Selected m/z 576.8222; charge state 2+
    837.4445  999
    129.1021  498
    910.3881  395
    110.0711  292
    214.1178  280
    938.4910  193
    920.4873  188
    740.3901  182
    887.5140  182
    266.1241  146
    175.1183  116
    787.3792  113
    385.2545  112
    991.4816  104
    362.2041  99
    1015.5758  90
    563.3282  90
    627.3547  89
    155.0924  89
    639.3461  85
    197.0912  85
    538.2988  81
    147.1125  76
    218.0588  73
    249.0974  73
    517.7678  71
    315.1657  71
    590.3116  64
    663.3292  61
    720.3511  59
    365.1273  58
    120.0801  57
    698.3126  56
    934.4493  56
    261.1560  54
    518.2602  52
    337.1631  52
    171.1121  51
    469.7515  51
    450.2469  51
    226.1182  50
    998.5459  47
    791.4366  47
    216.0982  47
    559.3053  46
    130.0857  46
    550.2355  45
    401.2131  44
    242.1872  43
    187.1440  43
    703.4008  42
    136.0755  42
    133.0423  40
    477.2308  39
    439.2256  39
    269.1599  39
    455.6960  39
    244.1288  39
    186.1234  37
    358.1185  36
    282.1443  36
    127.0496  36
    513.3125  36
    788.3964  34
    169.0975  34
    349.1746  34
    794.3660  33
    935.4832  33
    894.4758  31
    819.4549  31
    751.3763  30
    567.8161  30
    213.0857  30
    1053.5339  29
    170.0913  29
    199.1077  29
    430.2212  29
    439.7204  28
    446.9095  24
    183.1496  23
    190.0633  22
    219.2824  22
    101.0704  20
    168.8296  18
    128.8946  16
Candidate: HQALLLDTNK
Match confidence: firm
Lower-ranked matches: none
Elemental formula: C50H85N15O16
Calculated monoisotopic mass: 1151.6299 Da
Precursor mass error: -0.0 ppm
Neutral mass: 1151.630 Da
Order not shown by the fragments: none
Fragment assignments: y1 147.1125, y2 261.1560, y3 362.2041, y4 477.2308, y5 590.3116, y6 703.4008, y8 887.5140, y9 1015.5758, b2 266.1241, b3 337.1631, b4 450.2469, b5 563.3282, b7 791.4366, y1-H2O 129.1021, y1-NH3 130.0857, y2-NH3 244.1288, y9-NH3 998.5459, b2-NH3 249.0974, precursor-H2O++ 567.8161, immonium Q 101.0704, immonium H 110.0711

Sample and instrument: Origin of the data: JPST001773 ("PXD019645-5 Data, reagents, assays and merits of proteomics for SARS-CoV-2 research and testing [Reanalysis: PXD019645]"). Cleaved with trypsin. Measured on Orbitrap Fusion Lumos.